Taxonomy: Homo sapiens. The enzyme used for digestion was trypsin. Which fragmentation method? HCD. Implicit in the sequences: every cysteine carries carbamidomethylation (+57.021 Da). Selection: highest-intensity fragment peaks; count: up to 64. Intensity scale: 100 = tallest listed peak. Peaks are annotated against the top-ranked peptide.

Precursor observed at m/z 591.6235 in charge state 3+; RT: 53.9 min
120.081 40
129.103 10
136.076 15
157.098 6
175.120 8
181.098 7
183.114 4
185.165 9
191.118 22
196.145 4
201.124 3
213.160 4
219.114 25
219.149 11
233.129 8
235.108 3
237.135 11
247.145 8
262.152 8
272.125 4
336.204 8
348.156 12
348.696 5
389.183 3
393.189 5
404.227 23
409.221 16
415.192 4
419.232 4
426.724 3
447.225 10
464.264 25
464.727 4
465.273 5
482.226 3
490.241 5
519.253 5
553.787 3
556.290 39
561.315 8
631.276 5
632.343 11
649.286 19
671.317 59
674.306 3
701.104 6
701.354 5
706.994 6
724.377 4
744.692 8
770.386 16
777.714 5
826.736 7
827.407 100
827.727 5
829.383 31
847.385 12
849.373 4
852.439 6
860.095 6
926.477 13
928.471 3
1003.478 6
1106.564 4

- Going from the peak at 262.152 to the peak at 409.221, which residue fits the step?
  That is a gap of 147.069, so it matches phenylalanine (F) (residue mass 147.068).

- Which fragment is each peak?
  [(175.120, "y1 +R"), (262.152, "y2 +S"), (409.221, "y3 +F"), (556.290, "y4 +F"), (671.317, "y5 +D"), (770.386, "y6 +V"), (827.407, "y7 +G"), (926.477, "y8 +V"), (219.114, "b2 +FA"), (348.156, "b3 +Q(+0.98)"), (447.225, "b4 +V"), (649.286, "b6 +SD"), (847.385, "b8 +PT"), (1003.478, "b10 +VG"), (1106.564, "y10-H2O"), (553.787, "y10-H2O 2+"), (631.276, "b6-H2O"), (829.383, "b8-H2O"), (191.118, "a2"), (419.232, "a4"), (129.103, "int(VG-CO)"), (157.098, "int(VG)"), (183.114, "int(TV-H2O)"), (201.124, "int(TV)"), (235.108, "int(FS)"), (272.125, "int(GVD)"), (120.081, "immonium F")]

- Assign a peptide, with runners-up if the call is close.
  FAQ(+0.98)VSDPTVGVDFFSR
P(correct): 99%
Next best: none found

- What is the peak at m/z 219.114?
  Assignment for m/z 219.114: b2, i.e. the first 2 residues (FA), charge 1+.